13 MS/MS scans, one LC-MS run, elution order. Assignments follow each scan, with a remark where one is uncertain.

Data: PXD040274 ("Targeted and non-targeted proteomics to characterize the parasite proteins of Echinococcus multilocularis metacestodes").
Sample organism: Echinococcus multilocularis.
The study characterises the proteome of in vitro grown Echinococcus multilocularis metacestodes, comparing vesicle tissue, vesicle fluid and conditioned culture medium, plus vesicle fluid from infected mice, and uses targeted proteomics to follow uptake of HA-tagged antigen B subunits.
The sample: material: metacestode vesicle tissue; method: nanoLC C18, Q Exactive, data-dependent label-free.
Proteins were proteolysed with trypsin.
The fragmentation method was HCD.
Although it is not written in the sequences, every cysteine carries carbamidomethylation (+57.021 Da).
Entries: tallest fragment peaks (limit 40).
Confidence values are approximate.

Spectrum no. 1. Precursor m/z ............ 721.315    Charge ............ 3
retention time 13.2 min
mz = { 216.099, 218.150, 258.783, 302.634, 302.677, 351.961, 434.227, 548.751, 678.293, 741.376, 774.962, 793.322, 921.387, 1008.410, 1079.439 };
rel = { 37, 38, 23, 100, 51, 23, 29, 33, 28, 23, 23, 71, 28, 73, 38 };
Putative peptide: HKSQVN[Deamidated]GSGDAASQDDESEAK selected as M+1
Probability correct: 85%
Other contenders: other - 15%
Molecular formula: C84H133N27O40
Explained intensity: 55%
Residues the ladder does not order: H1-A11, D16-E17, S18-E19, A20-K21
Fragment ions:
* 216.099 = int. SQ
* 218.150 = y2
* 434.227 = y4
* 678.293 = y6
* 793.322 = y7
* 921.387 = y8
* 1008.410 = y9
* 1079.439 = y10

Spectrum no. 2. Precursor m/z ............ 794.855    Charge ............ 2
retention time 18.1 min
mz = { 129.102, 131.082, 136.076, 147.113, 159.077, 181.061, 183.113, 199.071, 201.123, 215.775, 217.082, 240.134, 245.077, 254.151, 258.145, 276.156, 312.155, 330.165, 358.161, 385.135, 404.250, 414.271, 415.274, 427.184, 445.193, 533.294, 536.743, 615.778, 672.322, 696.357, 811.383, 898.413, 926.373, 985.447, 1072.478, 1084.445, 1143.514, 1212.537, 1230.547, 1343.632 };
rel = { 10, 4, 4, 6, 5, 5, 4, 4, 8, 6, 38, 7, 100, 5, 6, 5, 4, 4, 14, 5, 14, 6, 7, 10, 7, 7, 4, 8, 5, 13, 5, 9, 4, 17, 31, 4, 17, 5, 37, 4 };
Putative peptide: DEISASSSDYEKEK selected as M+1
Probability correct: 99%
Molecular formula: C65H102N16O30
Explained intensity: 87%
Source protein: Heat shock protein 60 (EmuJ_001190900, A0A068XUP7)
Residues: 372-385
Species: Echinococcus multilocularis
Residues the ladder does not order: D1-E2
Fragment ions:
* 129.102 = y1-H2O
* 131.082 = int. SA-CO
* 136.076 = Y immonium
* 147.113 = y1
* 159.077 = int. SA
* 183.113 = int. IS-H2O
* 201.123 = int. IS
* 217.082 = a2
* 245.077 = b2
* 258.145 = y2-H2O
* 276.156 = y2
* 330.165 = a3
* 358.161 = b3
* 404.250 = y3
* 427.184 = b4-H2O
* 445.193 = b4
* 533.294 = y4
* 536.743 = y9 2+
* 615.778 = y11 2+
* 672.322 = y12 2+
* 696.357 = y5
* 811.383 = y6
* 898.413 = y7
* 985.447 = y8
* 1072.478 = y9
* 1143.514 = y10
* 1212.537 = y11-H2O
* 1230.547 = y11
* 1343.632 = y12

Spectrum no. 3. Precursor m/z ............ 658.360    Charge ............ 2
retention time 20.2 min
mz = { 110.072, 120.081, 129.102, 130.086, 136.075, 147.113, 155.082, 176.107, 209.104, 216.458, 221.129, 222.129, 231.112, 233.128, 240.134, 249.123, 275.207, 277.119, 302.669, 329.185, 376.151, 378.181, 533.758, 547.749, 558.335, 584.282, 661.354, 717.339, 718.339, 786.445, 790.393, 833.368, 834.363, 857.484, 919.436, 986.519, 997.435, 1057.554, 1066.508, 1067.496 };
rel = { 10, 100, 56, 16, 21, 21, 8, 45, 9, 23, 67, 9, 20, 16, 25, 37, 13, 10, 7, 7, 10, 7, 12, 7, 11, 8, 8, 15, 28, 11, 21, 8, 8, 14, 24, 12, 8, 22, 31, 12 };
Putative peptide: EKAEAEVAALQR selected as M+1
Probability correct: 80%
Other contenders: other - 20%
Fragment ions:
* 240.134 = b2-H2O
* 329.185 = b3
* 558.335 = y5
* 786.445 = y7
* 857.484 = y8
* 986.519 = y9
* 1057.554 = y10

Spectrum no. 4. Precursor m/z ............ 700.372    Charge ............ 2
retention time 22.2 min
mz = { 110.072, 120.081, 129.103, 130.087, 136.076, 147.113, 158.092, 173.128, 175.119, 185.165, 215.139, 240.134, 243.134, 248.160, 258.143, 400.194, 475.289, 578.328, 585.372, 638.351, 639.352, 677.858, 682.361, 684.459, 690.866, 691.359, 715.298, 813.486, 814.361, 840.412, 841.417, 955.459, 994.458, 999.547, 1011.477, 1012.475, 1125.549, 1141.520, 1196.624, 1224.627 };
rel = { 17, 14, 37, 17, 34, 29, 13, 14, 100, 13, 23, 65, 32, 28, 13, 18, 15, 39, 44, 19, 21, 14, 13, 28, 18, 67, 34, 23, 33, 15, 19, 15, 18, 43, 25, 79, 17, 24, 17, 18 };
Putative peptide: NERGEEVPTLVR selected as M+1
Probability correct: 99%
Molecular formula: C58H99N19O21
Explained intensity: 54%
Source protein: UDP-N-acetylglucosamine diphosphorylase (EmuJ_000774100, A0A068Y6L6)
Residues: 500-511
Species: Echinococcus multilocularis
Residues the ladder does not order: N1-E2, G4-E5, P8-T9
Fragment ions:
* 158.092 = y1-NH3
* 175.119 = y1
* 215.139 = int. TL
* 400.194 = b3
* 578.328 = y10 2+
* 585.372 = y5
* 690.866 = prec-H2O 2+
* 691.359 = prec-NH3 2+
* 715.298 = b6
* 813.486 = y7
* 814.361 = b7
* 994.458 = b9-H2O
* 999.547 = y9
* 1012.475 = b9
* 1125.549 = b10
* 1196.624 = a11
* 1224.627 = b11

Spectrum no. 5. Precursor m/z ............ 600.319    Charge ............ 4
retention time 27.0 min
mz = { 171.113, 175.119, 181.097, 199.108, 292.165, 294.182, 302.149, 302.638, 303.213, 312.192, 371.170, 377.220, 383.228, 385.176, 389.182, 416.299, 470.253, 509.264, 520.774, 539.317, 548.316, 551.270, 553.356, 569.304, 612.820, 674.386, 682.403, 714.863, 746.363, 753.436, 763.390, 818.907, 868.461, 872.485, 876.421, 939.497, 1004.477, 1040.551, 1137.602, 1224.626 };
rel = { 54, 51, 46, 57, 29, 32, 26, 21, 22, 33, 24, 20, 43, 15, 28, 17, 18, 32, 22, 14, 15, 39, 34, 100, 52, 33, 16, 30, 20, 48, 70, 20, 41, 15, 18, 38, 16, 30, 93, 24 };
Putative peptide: YKPTIAPTPGFSPTADAEHLKR selected as M+1
Probability correct: 99%
Molecular formula: C109H169N29O32
Explained intensity: 85%
Source protein: Annexin (EmuJ_000925300, A0A068YE52)
Residues: 34-55
Species: Echinococcus multilocularis
Residues the ladder does not order: Y1-K2, P3-A6, P7-T8, G10-F11
Fragment ions:
* 171.113 = int. PT-CO
* 175.119 = y1
* 181.097 = int. PT-H2O
* 199.108 = int. PT
* 292.165 = b2
* 294.182 = int. PTI-H2O
* 302.149 = int. PGF
* 303.213 = y2
* 312.192 = int. PTI
* 377.220 = y6 2+
* 383.228 = int. PTIA
* 389.182 = int. PGFS
* 416.299 = y3
* 470.253 = y8 2+
* 509.264 = y14 3+
* 520.774 = y9 2+
* 553.356 = y4
* 569.304 = y10 2+
* 612.820 = y11 2+
* 674.386 = b6
* 682.403 = y5
* 714.863 = y13 2+
* 753.436 = y6
* 763.390 = y14 2+
* 868.461 = y7
* 872.485 = b8
* 939.497 = y8
* 1040.551 = y9
* 1137.602 = y10
* 1224.626 = y11

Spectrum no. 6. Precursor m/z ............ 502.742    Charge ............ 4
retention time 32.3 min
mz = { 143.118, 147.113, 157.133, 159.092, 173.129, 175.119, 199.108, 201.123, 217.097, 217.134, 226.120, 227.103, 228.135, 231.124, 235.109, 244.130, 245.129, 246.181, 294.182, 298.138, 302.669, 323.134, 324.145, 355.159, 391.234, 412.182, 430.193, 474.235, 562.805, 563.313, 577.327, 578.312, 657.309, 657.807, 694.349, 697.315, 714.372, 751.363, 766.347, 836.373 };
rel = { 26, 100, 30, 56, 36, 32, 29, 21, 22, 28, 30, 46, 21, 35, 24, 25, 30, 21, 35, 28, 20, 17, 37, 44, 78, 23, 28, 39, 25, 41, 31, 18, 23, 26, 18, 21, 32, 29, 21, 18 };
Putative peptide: FDDKAVQDDMKHWPFK selected as M+1
Probability correct: 90%
Molecular formula: C92H131N23O26S
Explained intensity: 34%
Source protein: Heat shock 70 kDa protein 4 (EmuJ_001085400, A0A068YEZ5)
Residues: 78-93
Species: Echinococcus multilocularis
Residues the ladder does not order: F1-K4, A5-K11, H12-W13
Fragment ions:
* 147.113 = y1
* 159.092 = W immonium
* 235.109 = a2
* 294.182 = y2
* 391.234 = y3
* 430.193 = int. DDKA
* 657.309 = y10-H2O 2+
* 657.807 = y10-NH3 2+
* 714.372 = y5
* 751.363 = y12 2+

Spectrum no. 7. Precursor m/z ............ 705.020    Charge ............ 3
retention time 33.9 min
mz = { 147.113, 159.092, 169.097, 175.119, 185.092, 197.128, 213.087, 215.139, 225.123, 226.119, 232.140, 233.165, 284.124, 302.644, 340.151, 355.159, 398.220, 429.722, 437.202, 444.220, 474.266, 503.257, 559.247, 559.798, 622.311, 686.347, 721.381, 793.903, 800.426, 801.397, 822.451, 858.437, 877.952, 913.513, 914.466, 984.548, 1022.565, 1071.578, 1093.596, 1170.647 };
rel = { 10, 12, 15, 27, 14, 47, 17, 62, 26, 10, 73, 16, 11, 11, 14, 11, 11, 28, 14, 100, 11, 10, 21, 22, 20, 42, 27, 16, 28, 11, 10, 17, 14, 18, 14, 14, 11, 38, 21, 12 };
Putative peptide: EIDPAGEETVSAIIKDPDGR selected as M+1
Probability correct: 99%
Molecular formula: C89H146N24O35
Explained intensity: 61%
Source protein: Filamin (EmuJ_000859700, A0A068YFL8)
Residues: 893-912
Species: Echinococcus multilocularis
Residues the ladder does not order: E1-D3, P4-A5, G6-T9, I14-K15, P17-D18
Fragment ions:
* 169.097 = int. PA
* 175.119 = y1
* 185.092 = int. DP-CO
* 213.087 = int. DP
* 215.139 = a2
* 225.123 = b2-H2O
* 226.119 = int. PAG
* 232.140 = y2
* 284.124 = int. DPA
* 340.151 = b3-H2O
* 355.159 = int. PAGE
* 437.202 = b4-H2O
* 444.220 = y4
* 559.247 = y5
* 793.903 = y15 2+
* 800.426 = y7
* 877.952 = y17 2+
* 913.513 = y8
* 984.548 = y9
* 1071.578 = y10
* 1170.647 = y11

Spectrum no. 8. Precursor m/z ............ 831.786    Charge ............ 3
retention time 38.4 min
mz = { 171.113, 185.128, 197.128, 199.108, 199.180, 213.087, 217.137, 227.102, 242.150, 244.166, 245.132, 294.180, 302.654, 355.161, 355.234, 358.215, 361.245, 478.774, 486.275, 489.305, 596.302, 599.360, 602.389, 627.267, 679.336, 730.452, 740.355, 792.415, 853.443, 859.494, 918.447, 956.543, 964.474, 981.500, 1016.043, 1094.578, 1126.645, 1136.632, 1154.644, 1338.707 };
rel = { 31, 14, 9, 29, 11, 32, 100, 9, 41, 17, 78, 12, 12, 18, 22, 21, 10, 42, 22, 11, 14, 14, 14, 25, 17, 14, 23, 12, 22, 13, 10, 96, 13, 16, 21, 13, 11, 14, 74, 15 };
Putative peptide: MLLQILKGDNPDPTPEQLQTIK selected as M+1
Probability correct: 99%
Molecular formula: C110H186N28O35S
Explained intensity: 75%
Source protein: Annexin (EmuJ_000193700, A0A087W0H7)
Residues: 174-195
Species: Echinococcus multilocularis
Residues the ladder does not order: M1-L2, L6-N10, P11-D12, P13-T14, T20-K22
Fragment ions:
* 171.113 = int. PT-CO
* 199.108 = int. PT
* 213.087 = int. PD
* 217.137 = a2
* 227.102 = int. PE
* 242.150 = int. LQ
* 245.132 = b2
* 355.161 = int. PEQ
* 355.234 = int. LLQ
* 358.215 = b3
* 361.245 = y3
* 478.774 = y8 2+
* 486.275 = b4
* 489.305 = y4
* 596.302 = int. PEQLQ
* 599.360 = b5
* 602.389 = y5
* 730.452 = y6
* 859.494 = y7
* 956.543 = y8
* 1126.645 = b10
* 1136.632 = y10-H2O
* 1154.644 = y10
* 1338.707 = b12

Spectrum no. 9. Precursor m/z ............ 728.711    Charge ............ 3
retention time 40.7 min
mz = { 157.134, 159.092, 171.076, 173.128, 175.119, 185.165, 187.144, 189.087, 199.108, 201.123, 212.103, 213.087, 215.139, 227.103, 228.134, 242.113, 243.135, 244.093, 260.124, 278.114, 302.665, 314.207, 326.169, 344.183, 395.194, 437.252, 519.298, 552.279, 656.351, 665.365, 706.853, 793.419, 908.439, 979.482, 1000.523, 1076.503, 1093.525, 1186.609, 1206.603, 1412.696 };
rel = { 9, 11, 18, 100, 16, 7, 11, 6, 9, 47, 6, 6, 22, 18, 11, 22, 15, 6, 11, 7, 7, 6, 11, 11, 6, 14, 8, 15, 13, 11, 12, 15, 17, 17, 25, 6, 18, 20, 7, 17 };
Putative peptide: SIIETLNPEWGSTVHQMLK selected as M+1
Probability correct: 90%
Molecular formula: C97H155N25O30S
Explained intensity: 65%
Source protein: BTB:POZ domain containing protein (EmuJ_000201500, A0A087W0V9)
Residues: 446-464
Species: Echinococcus multilocularis
Residues the ladder does not order: S1-I2, E4-N7, P8-E9, G11-V14, Q16-K19
Fragment ions:
* 159.092 = W immonium
* 171.076 = int. ST-H2O
* 173.128 = a2
* 187.144 = int. TL-CO
* 189.087 = int. ST
* 199.108 = int. PE-CO
* 201.123 = b2
* 212.103 = int. NP
* 215.139 = int. TL
* 227.103 = int. PE
* 228.134 = int. LN
* 243.135 = int. IE
* 314.207 = b3
* 326.169 = int. IET-H2O
* 344.183 = int. IET
* 519.298 = y4
* 656.351 = y5
* 706.853 = y12 2+
* 1000.523 = y9
* 1186.609 = y10
* 1412.696 = y12

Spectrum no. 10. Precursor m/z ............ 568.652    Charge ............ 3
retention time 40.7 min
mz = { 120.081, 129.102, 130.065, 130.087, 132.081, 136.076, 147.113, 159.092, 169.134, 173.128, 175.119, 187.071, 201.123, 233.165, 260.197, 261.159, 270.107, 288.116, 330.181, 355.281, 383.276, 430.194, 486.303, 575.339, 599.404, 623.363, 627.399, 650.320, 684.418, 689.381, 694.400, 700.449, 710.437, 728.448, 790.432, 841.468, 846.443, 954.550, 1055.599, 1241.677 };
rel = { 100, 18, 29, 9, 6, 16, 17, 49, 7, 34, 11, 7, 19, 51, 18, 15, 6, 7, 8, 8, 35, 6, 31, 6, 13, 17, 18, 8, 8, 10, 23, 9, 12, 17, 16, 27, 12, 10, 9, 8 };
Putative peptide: FLSIGETLFAHPTIR selected as M+2
Probability correct: 99%
Molecular formula: C80H124N20O21
Explained intensity: 50%
Source protein: Mitochondrial import receptor subunit tom70 (EmuJ_001104500, A0A068YET1)
Residues: 339-353
Species: Echinococcus multilocularis
Residues the ladder does not order: F1-L2, S3-E6, P12-I14
Fragment ions:
* 120.081 = F immonium
* 173.128 = int. LS-CO
* 175.119 = y1
* 187.071 = int. GE
* 201.123 = int. LS
* 233.165 = a2
* 261.159 = b2
* 330.181 = b3-H2O
* 486.303 = y4
* 623.363 = y5
* 694.400 = y6
* 841.468 = y7
* 954.550 = y8
* 1055.599 = y9

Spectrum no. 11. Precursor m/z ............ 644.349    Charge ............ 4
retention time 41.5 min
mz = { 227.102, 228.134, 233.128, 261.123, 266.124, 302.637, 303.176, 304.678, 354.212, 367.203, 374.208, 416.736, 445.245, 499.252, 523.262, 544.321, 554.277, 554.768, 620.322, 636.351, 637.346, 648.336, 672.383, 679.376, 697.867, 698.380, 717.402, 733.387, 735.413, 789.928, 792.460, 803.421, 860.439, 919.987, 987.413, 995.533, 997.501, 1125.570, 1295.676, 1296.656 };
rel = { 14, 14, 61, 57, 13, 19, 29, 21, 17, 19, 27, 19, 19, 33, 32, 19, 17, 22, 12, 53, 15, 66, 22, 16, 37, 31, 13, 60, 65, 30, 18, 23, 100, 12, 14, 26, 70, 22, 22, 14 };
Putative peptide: GSIHQLVPYLAVGLQHGMQQIGAR selected as M+1
Probability correct: 99%
Molecular formula: C114H185N35O31S
Explained intensity: 81%
Source protein: Inosine-5'-monophosphate dehydrogenase (EmuJ_000120200, A0A087VYN7)
Residues: 444-467
Species: Echinococcus multilocularis
Residues the ladder does not order: G1-Q5, G13-L14, Q20-I21, G22-R24
Fragment ions:
* 228.134 = int. AVG
* 233.128 = int. PY-CO
* 261.123 = int. PY
* 266.124 = int. HQ
* 303.176 = y3
* 374.208 = int. PYL
* 416.736 = b8 2+
* 445.245 = int. PYLA
* 499.252 = y9 2+
* 523.262 = b5
* 544.321 = y5
* 554.768 = y10-NH3 2+
* 636.351 = b6
* 648.336 = y12 2+
* 672.383 = y6
* 697.867 = y13 2+
* 717.402 = b7-H2O
* 733.387 = y14 2+
* 735.413 = b7
* 789.928 = y15 2+
* 803.421 = y7
* 860.439 = y8
* 919.987 = y17 2+
* 995.533 = b9
* 997.501 = y9
* 1125.570 = y10
* 1295.676 = y12

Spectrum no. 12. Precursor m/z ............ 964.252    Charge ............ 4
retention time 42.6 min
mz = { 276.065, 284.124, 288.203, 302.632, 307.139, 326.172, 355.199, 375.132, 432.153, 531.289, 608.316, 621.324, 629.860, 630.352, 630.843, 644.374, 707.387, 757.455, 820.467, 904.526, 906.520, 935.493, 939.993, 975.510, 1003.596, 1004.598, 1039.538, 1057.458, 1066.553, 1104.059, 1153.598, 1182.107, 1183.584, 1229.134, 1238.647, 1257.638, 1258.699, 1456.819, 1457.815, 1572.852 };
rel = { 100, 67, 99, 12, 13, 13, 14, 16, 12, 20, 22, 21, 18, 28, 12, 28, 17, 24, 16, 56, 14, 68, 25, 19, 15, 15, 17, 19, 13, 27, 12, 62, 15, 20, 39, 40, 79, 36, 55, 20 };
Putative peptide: LNSHGVVLDPGSTVLGVEQAGWLFHSAVHSTRPDIR selected as M+2
Probability correct: 90%
Molecular formula: C171H267N51O51
Explained intensity: 33%
Source protein: Adducin related protein (EmuJ_000830600, A0A068YEQ8)
Residues: 185-220
Species: Echinococcus multilocularis
Residues the ladder does not order: L1-V6, P10-L15, G21-D34, I35-R36
Fragment ions:
* 288.203 = y2
* 326.172 = int. LDP
* 608.316 = b6
* 707.387 = b7
* 820.467 = b8
* 935.493 = b9
* 939.993 = y16 2+
* 975.510 = y17 2+
* 1039.538 = y18 2+
* 1104.059 = y19 2+
* 1153.598 = y20 2+
* 1182.107 = y21 2+

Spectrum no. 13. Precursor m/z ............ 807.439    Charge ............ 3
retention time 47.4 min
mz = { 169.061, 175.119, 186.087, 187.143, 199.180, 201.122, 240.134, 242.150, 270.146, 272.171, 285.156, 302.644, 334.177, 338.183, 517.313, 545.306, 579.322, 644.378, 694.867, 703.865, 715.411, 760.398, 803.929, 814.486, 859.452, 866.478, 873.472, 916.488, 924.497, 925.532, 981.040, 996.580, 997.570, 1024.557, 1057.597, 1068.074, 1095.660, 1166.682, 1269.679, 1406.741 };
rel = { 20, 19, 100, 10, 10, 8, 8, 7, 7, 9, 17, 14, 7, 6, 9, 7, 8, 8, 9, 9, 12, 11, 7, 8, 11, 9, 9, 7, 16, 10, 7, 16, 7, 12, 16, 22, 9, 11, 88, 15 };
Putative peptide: ANVSSLLQSLHPDALLNELQTR selected as M+1
Probability correct: 99%
Molecular formula: C104H175N31O35
Explained intensity: 70%
Source protein: Cytoskeleton associated protein CAP Gly (EmuJ_000804800, A0A068Y7L4)
Residues: 529-550
Species: Echinococcus multilocularis
Residues the ladder does not order: A1-N2, L7-Q8, S9-L10, P12-D13, A14-L15, N17-E18, L19-T21
Fragment ions:
* 169.061 = b2-NH3
* 175.119 = y1
* 186.087 = b2
* 201.122 = int. SL
* 242.150 = int. LQ
* 285.156 = b3
* 338.183 = int. SLH
* 517.313 = y4
* 694.867 = y12-H2O 2+
* 703.865 = y12 2+
* 760.398 = y6
* 803.929 = y14 2+
* 859.452 = y15-NH3 2+
* 873.472 = y7
* 924.497 = y16 2+
* 981.040 = y17 2+
* 1024.557 = y18 2+
* 1057.597 = y9
* 1068.074 = y19 2+
* 1269.679 = y11
* 1406.741 = y12